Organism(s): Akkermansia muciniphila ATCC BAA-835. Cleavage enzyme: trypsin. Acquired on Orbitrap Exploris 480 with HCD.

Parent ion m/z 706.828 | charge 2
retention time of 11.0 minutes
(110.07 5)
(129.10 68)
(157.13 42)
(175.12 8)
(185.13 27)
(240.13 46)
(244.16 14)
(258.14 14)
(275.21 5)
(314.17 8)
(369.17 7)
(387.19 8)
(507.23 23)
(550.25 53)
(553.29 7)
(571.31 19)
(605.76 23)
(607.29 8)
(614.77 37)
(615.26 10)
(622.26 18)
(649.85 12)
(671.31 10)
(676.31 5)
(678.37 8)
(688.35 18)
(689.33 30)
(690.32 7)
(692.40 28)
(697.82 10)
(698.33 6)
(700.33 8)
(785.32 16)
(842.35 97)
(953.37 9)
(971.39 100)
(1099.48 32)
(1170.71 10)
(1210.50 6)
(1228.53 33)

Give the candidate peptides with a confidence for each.
AIEKEGYDCAGTR
Confidence: secure

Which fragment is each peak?
157.13 a(2); 175.12 y(1); 185.13 b(2); 240.13 int(EK-H2O); 258.14 int(EK); 314.17 b(3); 369.17 int(EKE-H2O); 387.19 int(EKE); 507.23 y(5); 550.25 y(10)^2+; 571.31 b(5); 605.76 y(11)-H2O^2+; 614.77 y(11)^2+; 622.26 y(6); 671.31 y(12)^2+; 697.82 precursor-H2O^2+; 785.32 y(7); 842.35 y(8); 971.39 y(9); 1099.48 y(10); 1210.50 y(11)-H2O; 1228.53 y(11)

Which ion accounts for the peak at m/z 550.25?
m/z: 550.25 | Ion: y(10)^2+ | Description: the last 10 residues (KEGYDCAGTR), charge 2+

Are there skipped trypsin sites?
Yes; the enzyme missed 1, after K4.